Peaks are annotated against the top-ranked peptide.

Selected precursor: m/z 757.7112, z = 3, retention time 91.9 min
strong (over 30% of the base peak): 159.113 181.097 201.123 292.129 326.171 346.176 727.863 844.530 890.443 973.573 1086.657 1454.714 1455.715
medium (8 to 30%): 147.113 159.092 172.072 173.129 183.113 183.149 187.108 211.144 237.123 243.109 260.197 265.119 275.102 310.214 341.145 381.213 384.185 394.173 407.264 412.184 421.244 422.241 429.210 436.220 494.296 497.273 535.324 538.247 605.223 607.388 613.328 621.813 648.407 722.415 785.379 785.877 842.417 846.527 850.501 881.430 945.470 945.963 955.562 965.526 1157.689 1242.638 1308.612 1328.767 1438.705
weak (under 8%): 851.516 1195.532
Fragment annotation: y1 = 147.113, y2 = 260.197, y3 = 407.264, y4 = 494.296, y5 = 607.388, y6 = 722.415, y7 = 850.501, y8 = 965.526, y10 = 1242.638, y10(2+) = 621.813, y12 = 1454.714, y12(2+) = 727.863, y13(2+) = 785.379, y15(2+) = 890.443, b2 = 201.123, y15-H2O(2+) = 881.430, y16-H2O(2+) = 945.470, y16-NH3(2+) = 945.963, b2-H2O = 183.113, b3-H2O = 346.176, a2 = 173.129, PLD internal = 326.171, PLDPD internal = 538.247, PDNYD internal = 605.223, y13(2+) M+1 = 785.877, y12 M+1 = 1455.715
Suggested sequence: VTYQPLDPDNYDKDLSFIK
Confidence: near certain, 99%
PTMs: none; Explained intensity: 47%; Bonds covered: 13 of 18; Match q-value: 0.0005; Protein match: 6-phosphofructo-2-kinase/fructose-2,6-bisphosphatase 2 (Pfkfb2, Q9JJH5); Protein positions: 202-220; Organism: Rattus norvegicus

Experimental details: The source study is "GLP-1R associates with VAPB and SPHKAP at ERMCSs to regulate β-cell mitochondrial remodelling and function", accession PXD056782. Sampled organism(s): Rattus norvegicus. Enzymatic digestion was performed using trypsin. Precursors were fragmented using HCD; instrument: Q Exactive.